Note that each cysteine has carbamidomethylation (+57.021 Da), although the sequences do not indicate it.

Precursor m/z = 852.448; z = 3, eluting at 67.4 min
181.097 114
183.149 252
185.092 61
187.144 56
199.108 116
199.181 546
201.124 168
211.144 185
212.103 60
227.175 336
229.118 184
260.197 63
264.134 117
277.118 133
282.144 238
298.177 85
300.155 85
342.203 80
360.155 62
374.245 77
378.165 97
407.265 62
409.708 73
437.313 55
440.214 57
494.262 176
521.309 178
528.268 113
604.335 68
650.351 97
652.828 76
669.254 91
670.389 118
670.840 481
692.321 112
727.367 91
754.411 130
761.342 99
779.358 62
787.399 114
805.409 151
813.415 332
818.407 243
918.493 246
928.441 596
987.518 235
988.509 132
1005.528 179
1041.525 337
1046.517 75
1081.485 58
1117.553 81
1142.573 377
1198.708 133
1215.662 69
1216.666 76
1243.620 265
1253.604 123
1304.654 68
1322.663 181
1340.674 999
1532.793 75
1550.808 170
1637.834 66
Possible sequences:
  LIFETSNISPLPTTIDYENFIK, probability 99%
Elemental formula: C119H183N25O37 | Monoisotopic mass: 2554.3207 Da | Explained intensity: 78% | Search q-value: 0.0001 | From protein: Slr1658 protein (slr1658, P74659) | Protein positions: 111-132
Peak identities: PT-H2O internal = 181.097, PL-CO internal = 183.149, SP internal = 185.092, PT internal = 199.108, a2 = 199.181, IS internal = 201.124, PL internal = 211.144, b2 = 227.175, ID internal = 229.118, y2 = 260.197, FE internal = 277.118, PTT-H2O internal = 282.144, ISP internal = 298.177, PTT internal = 300.155, FET-H2O internal = 360.155, b3 = 374.245, FET internal = 378.165, y3 = 407.265, y4 = 521.309, PTTID internal = 528.268, b5 = 604.335, y5 = 650.351, y11(2+) = 670.840, b7-H2O = 787.399, b7 = 805.409, y6 = 813.415, b8 = 918.493, y7 = 928.441, b9-H2O = 987.518, b9 = 1005.528, y8 = 1041.525, y9 = 1142.573, b11 = 1215.662, b11 M+1 = 1216.666, y10 = 1243.620, y11-H2O = 1322.663, y11 = 1340.674, y13-H2O = 1532.793, y13 = 1550.808, y14 = 1637.834

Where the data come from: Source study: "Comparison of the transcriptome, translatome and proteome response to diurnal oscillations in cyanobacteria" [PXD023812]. Organism(s): Synechocystis sp. PCC 6803 substr. GT-I. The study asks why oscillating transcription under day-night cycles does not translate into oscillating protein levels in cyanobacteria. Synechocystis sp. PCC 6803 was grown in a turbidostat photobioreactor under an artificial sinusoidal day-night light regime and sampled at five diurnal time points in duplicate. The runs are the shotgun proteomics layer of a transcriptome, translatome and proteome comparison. Protein cleavage by trypsin. Instrument: Q Exactive HF (fragmentation by HCD).